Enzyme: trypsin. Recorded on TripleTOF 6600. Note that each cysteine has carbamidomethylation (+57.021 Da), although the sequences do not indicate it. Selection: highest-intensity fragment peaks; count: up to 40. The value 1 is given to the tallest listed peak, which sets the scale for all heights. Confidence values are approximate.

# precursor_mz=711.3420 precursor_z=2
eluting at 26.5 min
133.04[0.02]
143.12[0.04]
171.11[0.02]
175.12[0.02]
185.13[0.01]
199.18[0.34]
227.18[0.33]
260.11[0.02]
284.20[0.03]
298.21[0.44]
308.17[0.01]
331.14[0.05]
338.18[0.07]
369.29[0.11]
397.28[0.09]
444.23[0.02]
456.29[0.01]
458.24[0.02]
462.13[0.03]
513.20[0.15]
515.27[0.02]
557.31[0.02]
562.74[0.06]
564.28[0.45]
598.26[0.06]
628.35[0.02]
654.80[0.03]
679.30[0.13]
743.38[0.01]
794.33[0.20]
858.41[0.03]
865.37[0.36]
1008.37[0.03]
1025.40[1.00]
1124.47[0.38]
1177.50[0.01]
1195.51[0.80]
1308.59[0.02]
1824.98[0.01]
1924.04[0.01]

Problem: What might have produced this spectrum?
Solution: IIAVCADDPEYR, 99%

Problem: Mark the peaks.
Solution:
mz,ion
175.12,y1
338.18,y2
564.28,y4
679.30,y5
794.33,y6
865.37,y7
1025.40,y8
513.20,y8^2
1124.47,y9
562.74,y9^2
1195.51,y10
598.26,y10^2
1308.59,y11
654.80,y11^2
227.18,b2
298.21,b3
397.28,b4
557.31,b5
628.35,b6
743.38,b7
858.41,b8
1008.37,y8-NH3
1177.50,y10-H2O
199.18,a2
369.29,a4
143.12,int(AV-CO)
171.11,int(AV)
185.13,int(IA)
260.11,int(VC)
284.20,int(IAV)
331.14,int(AVC)
444.23,int(IAVC)
462.13,int(CADD)
133.04,immonium C(cam)
Another precursor seems to contribute: AHVIVMGATNRPNSIDPALR [z=3] - b3 308.17, y4 456.29, y17 1824.98, y18 1924.04